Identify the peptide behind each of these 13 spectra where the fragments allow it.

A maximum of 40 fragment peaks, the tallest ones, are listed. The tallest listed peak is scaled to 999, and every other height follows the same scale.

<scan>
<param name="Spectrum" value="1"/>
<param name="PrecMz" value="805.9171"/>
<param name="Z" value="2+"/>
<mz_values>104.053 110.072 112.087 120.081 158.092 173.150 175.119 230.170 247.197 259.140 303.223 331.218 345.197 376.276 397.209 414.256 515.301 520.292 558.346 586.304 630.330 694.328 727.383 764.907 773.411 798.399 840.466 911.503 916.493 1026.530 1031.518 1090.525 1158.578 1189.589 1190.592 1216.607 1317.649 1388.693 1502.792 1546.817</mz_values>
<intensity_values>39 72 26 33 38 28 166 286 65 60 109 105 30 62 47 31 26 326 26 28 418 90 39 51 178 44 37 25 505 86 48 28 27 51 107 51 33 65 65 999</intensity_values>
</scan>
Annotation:
175.119	y1 +R
520.292	y4 +MLT
916.493	y8
1031.518	y9 +D
331.218	b1 +(+229.16)-T
694.328	b4 +M(+15.99)TD
1090.525	b8
158.092	y1-NH3
259.140	y2-NH3
414.256	b2-CH4SO
515.301	b3-CH4SO
630.330	b4-CH4SO
727.383	b5-CH4SO
840.466	b6-CH4SO
911.503	b7-CH4SO
1026.530	b8-CH4SO
303.223	a1
773.411	p-CH4SO(2+)
397.209	int(DPIA)
104.053	immonium M
112.087	immonium R-NH3
230.170	whole tag
Match: (+229.16)-TM(+15.99)TDPIADMLTR at M+1
How sure: low, 50%

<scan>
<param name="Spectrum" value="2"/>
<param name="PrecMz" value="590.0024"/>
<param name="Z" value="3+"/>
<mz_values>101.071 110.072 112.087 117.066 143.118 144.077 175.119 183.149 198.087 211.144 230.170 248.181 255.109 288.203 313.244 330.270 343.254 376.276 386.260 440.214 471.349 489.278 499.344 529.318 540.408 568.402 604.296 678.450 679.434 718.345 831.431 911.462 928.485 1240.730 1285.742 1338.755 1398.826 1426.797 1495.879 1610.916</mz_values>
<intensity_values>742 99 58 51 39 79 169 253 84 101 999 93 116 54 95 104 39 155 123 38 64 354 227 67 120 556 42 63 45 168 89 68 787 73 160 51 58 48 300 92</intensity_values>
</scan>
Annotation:
175.119	y1 +R
288.203	y2 +L
489.278	y4 +SN
718.345	y6 +ND
831.431	y7 +L
928.485	y8 +P
1285.742	y9 +K(+229.16)
1398.826	y10 +L
1495.879	y11 +P
911.462	y8-NH3
255.109	b3-H2O
117.066	a2
440.214	int(PLND)
568.402	int(PLK(+229.16))
101.071	immonium Q
112.087	immonium R-NH3
230.170	whole tag
Match: GSQPLK(+229.16)PLNDSNLR
How sure: high, 99%
Calculated mass: 1766.9842 Da | Precursor error: +0.7 ppm | Explained intensity: 69% | Backbone bonds with an ion: 9 of 13

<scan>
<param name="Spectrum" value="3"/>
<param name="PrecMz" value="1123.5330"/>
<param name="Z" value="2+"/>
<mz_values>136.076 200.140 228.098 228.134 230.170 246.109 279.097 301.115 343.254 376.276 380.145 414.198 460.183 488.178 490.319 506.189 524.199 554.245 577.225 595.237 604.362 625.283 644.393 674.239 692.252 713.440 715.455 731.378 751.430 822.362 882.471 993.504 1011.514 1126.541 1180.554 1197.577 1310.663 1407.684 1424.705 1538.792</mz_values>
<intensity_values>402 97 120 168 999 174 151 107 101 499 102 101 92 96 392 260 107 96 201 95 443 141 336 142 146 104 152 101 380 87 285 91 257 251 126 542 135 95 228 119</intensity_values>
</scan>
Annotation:
376.276	y1 +K(+229.16)
490.319	y2 +N
604.362	y3 +N
751.430	y4 +F
882.471	y5 +M
1011.514	y6 +E
1126.541	y7 +D
1197.577	y8 +A
1310.663	y9 +I
1424.705	y10 +N
246.109	b3 +SGT
524.199	b5 +YD
595.237	b6 +A
822.362	b8 +NI
993.504	y6-H2O
1180.554	y8-NH3
1407.684	y10-NH3
228.098	b3-H2O
506.189	b5-H2O
577.225	b6-H2O
692.252	b7-NH3
200.140	int(NI-CO)
228.134	int(NI)
279.097	int(YD)
301.115	int(DAN)
380.145	int(TYD)
414.198	int(DANI)
136.076	immonium Y
230.170	whole tag
Match: SGTYDANINIADEMFNNK(+229.16)
How sure: high, 99%
Calculated mass: 2245.0524 Da | Precursor error: -0.4 ppm | Explained intensity: 83% | Backbone bonds with an ion: 13 of 17

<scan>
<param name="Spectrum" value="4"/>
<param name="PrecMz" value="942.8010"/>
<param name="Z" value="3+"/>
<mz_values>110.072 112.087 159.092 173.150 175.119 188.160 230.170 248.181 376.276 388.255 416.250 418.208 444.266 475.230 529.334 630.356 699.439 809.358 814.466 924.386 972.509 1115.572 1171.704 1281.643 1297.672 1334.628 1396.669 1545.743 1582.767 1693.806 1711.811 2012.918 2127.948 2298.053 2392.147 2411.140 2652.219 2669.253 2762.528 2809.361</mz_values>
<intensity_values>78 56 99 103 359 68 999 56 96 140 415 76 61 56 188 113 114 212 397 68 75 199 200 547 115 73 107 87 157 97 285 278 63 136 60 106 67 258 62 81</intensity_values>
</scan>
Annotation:
175.119	y1 +R
809.358	y7
924.386	y8 +D
1281.643	y9 +K(+229.16)
1396.669	y10 +D
1582.767	y12 +SV
1711.811	y13 +E
2012.918	y15 +WD
2127.948	y16 +D
2298.053	y18 +GL
2411.140	y19 +L
416.250	b1 +(+229.16)-W
529.334	b2 +L
699.439	b4 +GL
814.466	b5 +D
1115.572	b7 +WD
1545.743	b11
2392.147	b17
418.208	y3-NH3
475.230	y4-NH3
1693.806	y13-H2O
388.255	a1
112.087	immonium R-NH3
159.092	immonium W
230.170	whole tag
Match: (+229.16)-WLGLDWDESVDK(+229.16)DN(-17.03)GYGPYR
How sure: low, 55%

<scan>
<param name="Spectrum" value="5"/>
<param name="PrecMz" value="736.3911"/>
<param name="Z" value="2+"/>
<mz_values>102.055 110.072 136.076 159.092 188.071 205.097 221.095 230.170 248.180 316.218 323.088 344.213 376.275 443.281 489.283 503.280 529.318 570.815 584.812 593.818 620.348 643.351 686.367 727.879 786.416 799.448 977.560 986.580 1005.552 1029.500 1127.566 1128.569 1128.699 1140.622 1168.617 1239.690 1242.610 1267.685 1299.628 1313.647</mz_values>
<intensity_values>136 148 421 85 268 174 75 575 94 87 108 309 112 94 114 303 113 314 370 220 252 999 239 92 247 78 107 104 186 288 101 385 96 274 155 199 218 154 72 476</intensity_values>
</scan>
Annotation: no ion series assigned
Match: no confident match

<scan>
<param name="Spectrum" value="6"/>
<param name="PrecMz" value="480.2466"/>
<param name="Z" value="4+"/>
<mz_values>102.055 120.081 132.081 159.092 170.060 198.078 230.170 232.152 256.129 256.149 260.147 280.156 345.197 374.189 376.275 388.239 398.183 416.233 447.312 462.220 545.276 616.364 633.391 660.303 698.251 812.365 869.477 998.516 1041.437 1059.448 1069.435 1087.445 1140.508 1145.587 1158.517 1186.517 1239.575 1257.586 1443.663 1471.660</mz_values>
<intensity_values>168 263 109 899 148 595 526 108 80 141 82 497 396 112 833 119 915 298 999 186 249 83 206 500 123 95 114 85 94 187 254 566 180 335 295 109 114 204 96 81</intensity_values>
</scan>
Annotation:
376.275	y1 +K(+229.16)
447.312	y2 +A
633.391	y3 +W
998.516	y6 +E(+37.95)VV
1145.587	y7 +F
345.197	b1 +(+229.16)-D
416.233	b2 +A
545.276	b3 +E
660.303	b4 +D
1087.445	b7 +IFE(+37.95)
1186.517	b8 +V
1471.660	b10 +VW
616.364	y3-NH3
1069.435	b7-H2O
388.239	a2
1059.448	a7
1158.517	a8
1443.663	a10
102.055	immonium E
120.081	immonium F
159.092	immonium W
230.170	whole tag
Match: (+229.16)-DAEDIFEVVWAK(+229.16) with a calcium ion in place of two protons (+37.947 Da); the site is not settled
How sure: fairly high, 90%

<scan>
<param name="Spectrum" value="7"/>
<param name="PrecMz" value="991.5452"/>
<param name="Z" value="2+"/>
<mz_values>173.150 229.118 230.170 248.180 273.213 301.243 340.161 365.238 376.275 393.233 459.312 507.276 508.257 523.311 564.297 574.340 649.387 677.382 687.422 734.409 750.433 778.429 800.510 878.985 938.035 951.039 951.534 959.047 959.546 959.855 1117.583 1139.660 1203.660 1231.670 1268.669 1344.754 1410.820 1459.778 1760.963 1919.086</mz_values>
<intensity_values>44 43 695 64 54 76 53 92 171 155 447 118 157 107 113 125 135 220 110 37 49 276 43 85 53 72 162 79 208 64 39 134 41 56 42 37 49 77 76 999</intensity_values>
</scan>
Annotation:
376.275	y1 +K(+229.16)
523.311	y2 +M(+15.99)
1203.660	y8
393.233	b1 +(+229.16)-Y
507.276	b2 +N
564.297	b3 +G
677.382	b4 +L
778.429	b5 +T
1117.583	b8 +PNQ
459.312	y2-CH4SO
574.340	y3-CH4SO
687.422	y4-CH4SO
800.510	y5-CH4SO
1139.660	y8-CH4SO
1410.820	y11-CH4SO
365.238	a1
649.387	a4
750.433	a5
959.047	p-CH4SO(2+)
340.161	int(PNQ)
230.170	whole tag
959.546	p-CH4SO(2+) iso1
Match: (+229.16)-YNGLTPNQIIDM(+15.99)K(+229.16) at M+1
How sure: high, 99%
Calculated mass: 1980.0756 Da | Explained intensity: 61% | Backbone bonds with an ion: 8 of 12

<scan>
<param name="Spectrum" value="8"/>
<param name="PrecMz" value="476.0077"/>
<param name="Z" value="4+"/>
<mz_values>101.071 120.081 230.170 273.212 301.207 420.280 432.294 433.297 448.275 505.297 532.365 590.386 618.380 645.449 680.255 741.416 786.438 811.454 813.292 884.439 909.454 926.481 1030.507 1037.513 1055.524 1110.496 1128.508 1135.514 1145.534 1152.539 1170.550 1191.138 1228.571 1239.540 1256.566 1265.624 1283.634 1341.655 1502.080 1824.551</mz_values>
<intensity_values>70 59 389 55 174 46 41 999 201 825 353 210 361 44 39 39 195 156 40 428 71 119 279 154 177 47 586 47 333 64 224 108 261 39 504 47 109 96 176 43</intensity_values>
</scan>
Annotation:
433.297	y2 +GK(+229.16)
532.365	y3 +V
645.449	y4 +I
926.481	y6 +D(+37.95)Q
1055.524	y7 +E
1170.550	y8 +D
1283.634	y9 +I
301.207	b1 +(+229.16)-A
448.275	b2 +F
505.297	b3 +G
618.380	b4 +L
1128.508	b8
1256.566	b9 +Q
909.454	y6-NH3
1037.513	y7-H2O
1152.539	y8-H2O
1265.624	y9-H2O
1110.496	b8-H2O
1239.540	b9-NH3
273.212	a1
420.280	a2
590.386	a4
1228.571	a9
101.071	immonium Q
120.081	immonium F
230.170	whole tag
Match: (+229.16)-AFGLIDEDQIVGK(+229.16) plus a calcium ion in place of two protons (+37.947 Da), site not determined
How sure: fairly high, 90%

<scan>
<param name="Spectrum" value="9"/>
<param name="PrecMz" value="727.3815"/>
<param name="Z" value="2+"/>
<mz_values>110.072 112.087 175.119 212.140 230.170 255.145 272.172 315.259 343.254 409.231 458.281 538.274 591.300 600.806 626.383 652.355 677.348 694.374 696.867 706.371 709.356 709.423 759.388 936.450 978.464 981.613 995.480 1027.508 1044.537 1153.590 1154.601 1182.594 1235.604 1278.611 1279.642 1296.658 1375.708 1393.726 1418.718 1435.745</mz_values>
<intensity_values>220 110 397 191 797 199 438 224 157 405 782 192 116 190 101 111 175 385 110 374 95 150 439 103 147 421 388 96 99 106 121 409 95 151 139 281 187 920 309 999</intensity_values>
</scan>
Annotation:
175.119	y1 +R
272.172	y2 +P
409.231	y3 +H
538.274	y4 +E
694.374	y5 +R
995.480	y7 +WD
343.254	b1 +(+229.16)-I
458.281	b2 +D
759.388	b4 +WD
1044.537	b6 +RE
591.300	b7(2+) +H
255.145	y2-NH3
677.348	y5-NH3
978.464	y7-NH3
1027.508	b6-NH3
315.259	a1
110.072	immonium H
112.087	immonium R-NH3
230.170	whole tag
Match: (+229.16)-IDWDREHPR at M+1
How sure: high, 99%
Calculated mass: 1451.7473 Da | Explained intensity: 51% | Backbone bonds with an ion: 7 of 8

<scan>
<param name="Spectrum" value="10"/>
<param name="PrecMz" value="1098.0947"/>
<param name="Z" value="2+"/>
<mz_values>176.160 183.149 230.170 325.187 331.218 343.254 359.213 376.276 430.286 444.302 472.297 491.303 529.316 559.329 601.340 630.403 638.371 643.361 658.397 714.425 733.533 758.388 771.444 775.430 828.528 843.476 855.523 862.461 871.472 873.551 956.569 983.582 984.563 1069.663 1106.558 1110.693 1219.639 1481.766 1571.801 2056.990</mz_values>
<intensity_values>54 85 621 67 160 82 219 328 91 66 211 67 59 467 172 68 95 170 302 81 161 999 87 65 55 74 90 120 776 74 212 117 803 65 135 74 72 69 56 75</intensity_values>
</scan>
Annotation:
376.276	y1 +K(+229.16)
491.303	y2 +D
638.371	y3 +F
775.430	y4 +H
862.461	y5 +S
343.254	b1 +(+229.16)-L
472.297	b2 +E
601.340	b3 +E
714.425	b4 +L
771.444	b5 +G
1106.558	b8 +YGD
1219.639	b9 +L
444.302	a2
230.170	whole tag
Match: (+229.16)-LEELGYGDLISHFDK(+229.16) at M+1
How sure: high, 99%
Calculated mass: 2193.1723 Da | Explained intensity: 29% | Backbone bonds with an ion: 12 of 14

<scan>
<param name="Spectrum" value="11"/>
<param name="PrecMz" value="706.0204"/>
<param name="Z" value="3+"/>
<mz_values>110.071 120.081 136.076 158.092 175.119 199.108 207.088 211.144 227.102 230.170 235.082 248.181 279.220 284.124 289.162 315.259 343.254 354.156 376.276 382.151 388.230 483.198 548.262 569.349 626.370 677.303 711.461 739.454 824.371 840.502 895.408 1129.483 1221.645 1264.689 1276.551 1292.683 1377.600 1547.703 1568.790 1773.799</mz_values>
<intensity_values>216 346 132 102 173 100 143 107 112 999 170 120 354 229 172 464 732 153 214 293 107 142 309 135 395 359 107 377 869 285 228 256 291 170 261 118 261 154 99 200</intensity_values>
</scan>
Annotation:
175.119	y1 +R
289.162	y3 +GG
388.230	y4 +V
548.262	y5 +C(+57.02)
677.303	y6 +E
824.371	y7 +F
895.408	y8 +A
1129.483	y10 +D(-18.01)H
1276.551	y11 +F
1377.600	y12 +T
1547.703	y14 +GL
1773.799	y16 +PE
343.254	b1 +(+229.16)-I
569.349	b3 +PE
626.370	b4 +G
739.454	b5 +L
840.502	b6 +T
1221.645	b9 +FD(-18.01)H
1292.683	b10 +A
1568.790	b12 +FE
158.092	y1-NH3
315.259	a1
711.461	a5
1264.689	a10
199.108	int(PE-CO)
207.088	int(D(-18.01)H-CO)
227.102	int(PE)
235.082	int(D(-18.01)H)
284.124	int(PEG)
382.151	int(FD(-18.01)H)
483.198	int(TFD(-18.01)H)
110.071	immonium H
120.081	immonium F
230.170	whole tag
Match: (+229.16)-IPEGLTFD(-18.01)HAFEC(+57.02)VGGR
How sure: fairly high, 90%
Calculated mass: 2115.0410 Da | Precursor error: -0.8 ppm | Explained intensity: 90% | Backbone bonds with an ion: 13 of 16

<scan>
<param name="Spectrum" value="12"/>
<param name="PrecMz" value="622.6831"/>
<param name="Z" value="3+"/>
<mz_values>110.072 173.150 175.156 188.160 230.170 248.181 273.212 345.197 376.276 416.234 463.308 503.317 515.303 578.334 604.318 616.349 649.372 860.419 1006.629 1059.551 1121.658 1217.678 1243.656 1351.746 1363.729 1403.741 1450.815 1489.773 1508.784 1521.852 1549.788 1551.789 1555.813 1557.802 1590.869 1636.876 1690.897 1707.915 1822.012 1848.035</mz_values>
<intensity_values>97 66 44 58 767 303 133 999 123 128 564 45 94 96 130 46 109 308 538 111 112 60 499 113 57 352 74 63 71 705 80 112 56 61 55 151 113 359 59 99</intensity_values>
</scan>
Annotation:
376.276	y1 +K(+229.16)
463.308	y2 +S
578.334	y3 +D
649.372	y4 +A
1006.629	y5 +K(+229.16)
1121.658	y6 +D
1351.746	y8 +TE
1450.815	y9 +V
1521.852	y10 +A
345.197	b1 +(+229.16)-N(+0.98)
416.234	b2 +A
515.303	b3 +V
616.349	b4 +T
860.419	b6 +ED
1217.678	b7 +K(+229.16)
1403.741	b9 +AD
230.170	whole tag
Match: (+229.16)-N(+0.98)AVTEDK(+229.16)ADSK(+229.16)
How sure: high, 99%
Calculated mass: 1865.0351 Da | Precursor error: -4.1 ppm | Explained intensity: 65% | Backbone bonds with an ion: 10 of 10

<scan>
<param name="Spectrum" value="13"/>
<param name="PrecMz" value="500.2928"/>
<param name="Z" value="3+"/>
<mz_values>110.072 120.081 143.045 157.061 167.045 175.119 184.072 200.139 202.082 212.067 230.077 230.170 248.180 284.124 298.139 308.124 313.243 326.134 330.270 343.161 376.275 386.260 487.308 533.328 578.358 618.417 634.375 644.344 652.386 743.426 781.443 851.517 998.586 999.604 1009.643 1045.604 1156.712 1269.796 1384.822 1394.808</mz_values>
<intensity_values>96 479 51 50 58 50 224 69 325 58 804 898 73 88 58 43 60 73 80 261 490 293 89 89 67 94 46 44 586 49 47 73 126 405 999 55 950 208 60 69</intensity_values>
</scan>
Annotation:
376.275	y1 +K(+229.16)
652.386	y3 +FE
1009.643	y4 +K(+229.16)
1156.712	y5 +F
1269.796	y6 +I
1384.822	y7 +D
230.077	b2 +ND
343.161	b3 +I
487.308	y2-H2O
634.375	y3-H2O
212.067	b2-H2O
326.134	b3-NH3
202.082	a2
618.417	int(IFK(+229.16))
781.443	int(FK(+229.16)FE)
120.081	immonium F
230.170	whole tag
Match: NDIFK(+229.16)FEK(+229.16)
How sure: high, 99%
Calculated mass: 1497.8597 Da | Precursor error: -2.1 ppm | Explained intensity: 74% | Backbone bonds with an ion: 6 of 7

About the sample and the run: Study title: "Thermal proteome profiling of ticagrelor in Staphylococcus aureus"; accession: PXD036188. The sample was taken from Staphylococcus aureus. Two-dimensional thermal proteome profiling (temperature and ticagrelor concentration) was used to find proteins whose stability or abundance changes when Staphylococcus aureus lysate or live cells are exposed to the antiplatelet drug ticagrelor. This was part of a study of drug combinations in Gram-positive bacteria, where ticagrelor synergised with cationic antibiotics. Cells or lysate treated with ticagrelor doses, heated across a temperature range; soluble protein collected, processed by modified SP3, trypsin-digested, TMT-labelled, analysed by shotgun LC-MS/MS on a Q Exactive Orbitrap. Digested with trypsin. Recorded on Q Exactive.